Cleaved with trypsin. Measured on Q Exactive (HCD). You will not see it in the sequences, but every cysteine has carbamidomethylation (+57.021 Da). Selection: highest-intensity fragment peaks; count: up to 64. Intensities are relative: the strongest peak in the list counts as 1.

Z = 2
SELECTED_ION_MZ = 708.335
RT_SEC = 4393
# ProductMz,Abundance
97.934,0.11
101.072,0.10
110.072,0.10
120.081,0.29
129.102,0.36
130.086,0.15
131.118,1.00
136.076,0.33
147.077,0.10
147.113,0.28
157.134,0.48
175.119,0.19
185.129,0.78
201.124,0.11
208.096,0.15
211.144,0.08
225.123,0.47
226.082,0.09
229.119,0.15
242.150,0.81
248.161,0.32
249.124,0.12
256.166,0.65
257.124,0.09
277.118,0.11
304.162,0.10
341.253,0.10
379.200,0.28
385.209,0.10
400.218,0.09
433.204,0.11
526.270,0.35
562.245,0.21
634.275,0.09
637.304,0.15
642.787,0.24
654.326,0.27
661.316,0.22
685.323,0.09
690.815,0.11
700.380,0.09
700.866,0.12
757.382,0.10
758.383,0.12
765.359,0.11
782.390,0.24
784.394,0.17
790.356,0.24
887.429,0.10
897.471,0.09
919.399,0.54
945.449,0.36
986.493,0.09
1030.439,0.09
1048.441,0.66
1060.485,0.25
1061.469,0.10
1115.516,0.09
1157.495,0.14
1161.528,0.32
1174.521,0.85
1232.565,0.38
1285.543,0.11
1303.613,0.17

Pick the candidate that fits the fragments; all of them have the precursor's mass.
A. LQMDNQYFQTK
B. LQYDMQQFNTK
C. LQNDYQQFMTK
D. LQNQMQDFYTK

C, sequence LQNDYQQFMTK. The matched b and y ions number 4 for A, 4 for B, 10 for C and 5 for D.

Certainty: 99%
What each peak is: 101.072 = Imm-Q, 120.081 = Imm-F, 129.102 = y1-H2O+, 130.086 = y1-NH3+, 136.076 = Imm-Y, 147.113 = y1+, 225.123 = b2-NH3+, 242.150 = b2+, 248.161 = y2+, 379.200 = y3+, 526.270 = y4+, 637.304 = y5-NH3+, 642.787 = y10-H2O++, 654.326 = y5+, 765.359 = y6-NH3+, 782.390 = y6+, 945.449 = y7+, 1060.485 = y8+, 1157.495 = y9-NH3+, 1174.521 = y9+, 1285.543 = y10-NH3+